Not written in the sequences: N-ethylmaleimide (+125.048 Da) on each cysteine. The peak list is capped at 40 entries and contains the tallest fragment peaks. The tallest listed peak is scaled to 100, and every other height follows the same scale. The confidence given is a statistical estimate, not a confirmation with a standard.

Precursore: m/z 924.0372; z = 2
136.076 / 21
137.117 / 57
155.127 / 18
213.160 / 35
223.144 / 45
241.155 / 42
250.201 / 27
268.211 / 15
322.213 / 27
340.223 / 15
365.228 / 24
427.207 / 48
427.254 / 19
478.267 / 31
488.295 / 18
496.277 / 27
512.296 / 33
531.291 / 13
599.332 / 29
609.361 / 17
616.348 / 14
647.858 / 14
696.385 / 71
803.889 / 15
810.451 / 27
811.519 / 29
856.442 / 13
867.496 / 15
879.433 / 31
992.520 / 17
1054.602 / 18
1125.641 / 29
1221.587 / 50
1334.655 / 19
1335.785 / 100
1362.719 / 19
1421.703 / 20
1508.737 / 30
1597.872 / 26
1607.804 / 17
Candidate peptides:
- LK[Label:13C(6)15N(2)]DFPIANEPILGYLK[Label:13C(6)15N(2)] (99%)
Modified residues: a heavy SILAC label on K2 and a heavy SILAC label on K16; Elemental formula: C76[13C]12H139N15[15N]4O23; Cleavages seen: 10 of 15; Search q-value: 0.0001; From protein: Multifunctional fusion protein (P5CDh1, Q8T3P0); Position in protein: 36-51; Organism: Drosophila melanogaster; Observed mass: 1846.060 Da; Order taken from the database: P5-I6, N8-E9, P10-L12, G13-Y14
Labelled peaks:
136.076 / 21 "imm Y"
137.117 / 57 "y1-H2O"
155.127 / 18 "y1"
213.160 / 35 "unassigned"
223.144 / 45 "unassigned"
241.155 / 42 "unassigned"
250.201 / 27 "b2"
268.211 / 15 "y2"
322.213 / 27 "unassigned"
340.223 / 15 "unassigned"
365.228 / 24 "b3"
427.207 / 48 "unassigned"
427.254 / 19 "unassigned"
478.267 / 31 "unassigned"
488.295 / 18 "y4"
496.277 / 27 "unassigned"
512.296 / 33 "b4"
531.291 / 13 "unassigned"
599.332 / 29 "unassigned"
609.361 / 17 "unassigned"
616.348 / 14 "unassigned"
647.858 / 14 "unassigned"
696.385 / 71 "unassigned"
803.889 / 15 "unassigned"
810.451 / 27 "unassigned"
811.519 / 29 "y7"
856.442 / 13 "unassigned"
867.496 / 15 "y15 2+"
879.433 / 31 "unassigned"
992.520 / 17 "unassigned"
1054.602 / 18 "y9"
1125.641 / 29 "y10"
1221.587 / 50 "unassigned"
1334.655 / 19 "unassigned"
1335.785 / 100 "y12"
1362.719 / 19 "unassigned"
1421.703 / 20 "unassigned"
1508.737 / 30 "unassigned"
1597.872 / 26 "y14"
1607.804 / 17 "unassigned"

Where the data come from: The sample was prepared from Drosophila melanogaster. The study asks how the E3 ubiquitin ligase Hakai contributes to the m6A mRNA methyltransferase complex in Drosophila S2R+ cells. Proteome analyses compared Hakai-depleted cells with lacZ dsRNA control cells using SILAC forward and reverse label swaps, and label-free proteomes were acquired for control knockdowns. The sample: strain: S2R+; material: cells; silac mix: Hakai knockdown (heavy) vs lacZ control knockdown (light), forward. The enzyme used for digestion was trypsin. Acquisition: HCD on Q Exactive Plus.